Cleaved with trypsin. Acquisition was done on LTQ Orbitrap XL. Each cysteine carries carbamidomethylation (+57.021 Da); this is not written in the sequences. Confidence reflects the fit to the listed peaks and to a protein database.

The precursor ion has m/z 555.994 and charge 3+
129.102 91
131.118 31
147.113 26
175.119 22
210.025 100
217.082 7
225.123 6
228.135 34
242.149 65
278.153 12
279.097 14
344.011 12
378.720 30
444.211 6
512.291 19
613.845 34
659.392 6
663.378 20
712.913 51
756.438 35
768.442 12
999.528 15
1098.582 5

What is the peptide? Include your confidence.
LQVVKVENPDLQKR
Confidence: 0.99

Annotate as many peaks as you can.
y1 +R (175.119), y6 (756.438), y6 2+ (378.720), y8 +EN (999.528), y9 +V (1098.582), y10 2+ +K (613.845), y11 2+ +V (663.378), y12 2+ +V (712.913), b2 +LQ (242.149), b2-NH3 (225.123), int QV (228.135)

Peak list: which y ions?
y1, y6, y8, y9, y10, y11 and y12.